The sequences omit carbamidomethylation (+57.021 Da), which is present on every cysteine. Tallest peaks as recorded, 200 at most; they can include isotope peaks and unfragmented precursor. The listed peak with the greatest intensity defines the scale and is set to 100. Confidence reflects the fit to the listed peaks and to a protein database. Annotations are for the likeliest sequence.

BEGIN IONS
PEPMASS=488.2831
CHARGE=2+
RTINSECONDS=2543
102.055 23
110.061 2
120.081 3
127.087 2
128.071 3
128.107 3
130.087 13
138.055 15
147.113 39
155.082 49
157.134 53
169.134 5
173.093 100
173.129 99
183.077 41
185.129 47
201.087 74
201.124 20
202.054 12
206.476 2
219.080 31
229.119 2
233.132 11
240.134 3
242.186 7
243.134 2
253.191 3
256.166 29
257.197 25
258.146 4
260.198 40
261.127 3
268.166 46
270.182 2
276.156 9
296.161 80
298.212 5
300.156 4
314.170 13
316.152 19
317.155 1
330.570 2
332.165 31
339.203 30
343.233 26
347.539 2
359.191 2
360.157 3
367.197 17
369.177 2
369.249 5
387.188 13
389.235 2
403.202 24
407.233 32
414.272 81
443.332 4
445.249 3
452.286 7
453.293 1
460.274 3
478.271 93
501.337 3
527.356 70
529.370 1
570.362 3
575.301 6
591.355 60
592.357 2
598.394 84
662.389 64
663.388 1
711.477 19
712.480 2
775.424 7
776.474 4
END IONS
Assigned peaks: y1 +K at 147.113 | y2 +I at 260.198 | y3 +M(ox) at 407.233 | y4 +A at 478.271 | y5 +I at 591.355 | y6 +A at 662.389 | b2 +EA at 201.087 | b3 +L at 314.170 | y1-NH3 at 130.087 | y2-H2O at 242.186 | y3-CH4SO at 343.233 | y4-CH4SO at 414.272 | y5-CH4SO at 527.356 | y6-CH4SO at 598.394 | y7-CH4SO at 711.477 | b2-H2O at 183.077 | b3-H2O at 296.161 | b4-H2O at 367.197 | a1 at 102.055 | a2 at 173.093 | int(AL-CO) at 157.134 | int(AL) at 185.129 | int(AM(ox)) at 219.080 | int(M(ox)I-CO) at 233.132 | int(ALA) at 256.166 | int(M(ox)I) at 261.127 | int(LAI) at 298.212 | int(IAM(ox)) at 332.165 | int(ALAI) at 369.249 | int(AIAM(ox)) at 403.202 | int(IAM(ox)I) at 445.249 | y5 13C at 592.357 | y6 13C at 663.388 | y7-CH4SO 13C at 712.480
Candidate: EALAIAM(ox)IK - 99%
Modifications: oxidation on M7
Elemental formula: C43H78N10O13S
Calculated monoisotopic mass: 974.5471 Da
Precursor error: +4.7 ppm
Share of listed intensity explained: 74%
Cleavages seen: 7 of 8
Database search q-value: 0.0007
Source protein: Ferritin/DPS domain-containing protein (HMPREF9195_00594, A0AA87NTL7)

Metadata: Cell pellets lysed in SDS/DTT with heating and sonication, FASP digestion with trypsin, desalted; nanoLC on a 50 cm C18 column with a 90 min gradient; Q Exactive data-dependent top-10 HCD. Recorded for this sample: material: cell pellet. Digestion enzyme: trypsin. The instrument in this experiment was Q Exactive.